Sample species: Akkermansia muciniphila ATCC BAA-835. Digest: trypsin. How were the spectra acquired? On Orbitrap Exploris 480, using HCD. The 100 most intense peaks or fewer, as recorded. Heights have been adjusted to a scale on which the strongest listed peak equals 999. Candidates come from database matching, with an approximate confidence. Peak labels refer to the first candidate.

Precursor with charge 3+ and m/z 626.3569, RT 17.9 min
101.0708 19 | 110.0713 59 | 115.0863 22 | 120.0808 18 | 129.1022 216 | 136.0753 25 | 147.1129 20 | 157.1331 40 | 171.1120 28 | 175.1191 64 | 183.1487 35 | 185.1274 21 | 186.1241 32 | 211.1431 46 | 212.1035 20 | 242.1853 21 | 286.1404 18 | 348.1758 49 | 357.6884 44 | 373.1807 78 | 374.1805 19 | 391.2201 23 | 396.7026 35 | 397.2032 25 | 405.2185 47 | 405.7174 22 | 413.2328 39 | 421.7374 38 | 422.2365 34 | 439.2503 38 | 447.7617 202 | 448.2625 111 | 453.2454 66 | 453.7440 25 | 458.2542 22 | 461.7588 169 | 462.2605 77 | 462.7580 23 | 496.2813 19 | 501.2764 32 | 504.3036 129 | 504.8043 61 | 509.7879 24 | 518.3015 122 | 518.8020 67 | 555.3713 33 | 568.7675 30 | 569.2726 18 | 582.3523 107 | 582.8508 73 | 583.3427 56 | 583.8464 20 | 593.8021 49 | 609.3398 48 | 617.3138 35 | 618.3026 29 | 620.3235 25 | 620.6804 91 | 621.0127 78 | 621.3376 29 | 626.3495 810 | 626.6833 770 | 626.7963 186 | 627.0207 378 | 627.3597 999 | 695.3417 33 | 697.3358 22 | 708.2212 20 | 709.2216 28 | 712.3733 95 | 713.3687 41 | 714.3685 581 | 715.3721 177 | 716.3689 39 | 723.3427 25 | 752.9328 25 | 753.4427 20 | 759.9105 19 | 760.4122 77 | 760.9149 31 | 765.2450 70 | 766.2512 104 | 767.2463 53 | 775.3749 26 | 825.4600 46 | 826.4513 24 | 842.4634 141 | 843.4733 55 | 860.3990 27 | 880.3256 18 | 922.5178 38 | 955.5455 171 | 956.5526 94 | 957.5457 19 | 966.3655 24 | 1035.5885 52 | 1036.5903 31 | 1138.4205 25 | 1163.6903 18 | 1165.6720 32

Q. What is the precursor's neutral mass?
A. First m/z − 1.00728, then × 3: 1876.049 Da.

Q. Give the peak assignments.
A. 175.1191 y1, 617.3138 y4, 714.3685 y5, 357.6884 y5++, 842.4634 y6, 421.7374 y6++, 955.5455 y7, 1165.6720 y9, 583.3427 y9++, 752.9328 y12++, 373.1807 b3, 501.2764 b4, 712.3733 b6, 405.2185 b7++, 922.5178 b8, 461.7588 b8++, 1035.5885 b9, 518.3015 b9++, 1163.6903 b10, 582.3523 b10++, 697.3358 y5-NH3, 695.3417 b6-NH3, 348.1758 b6-NH3++, 396.7026 b7-NH3++, 453.2454 b8-NH3++, 509.7879 b9-NH3++, 620.6804 precursor-NH3+++, 183.1487 int(PL-CO), 211.1431 int(PL), 212.1035 int(PN), 242.1853 int(LK), 422.2365 int(PNPL), 101.0708 immonium Q, 374.1805 b3 isotope, 397.2032 b7-NH3++ isotope, 405.7174 b7++ isotope, 453.7440 b8-NH3++ isotope, 462.2605 b8++ isotope, 462.7580 b8++ 2nd isotope, 518.8020 b9++ isotope, 582.8508 b10++ isotope, 583.8464 y9++ isotope, 621.0127 precursor-NH3+++ isotope, 715.3721 y5 isotope, 716.3689 y5 2nd isotope, 843.4733 y6 isotope, 956.5526 y7 isotope, 1036.5903 b9 isotope

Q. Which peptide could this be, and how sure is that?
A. RTDKPNPLLKPWQQR [confident, 99%]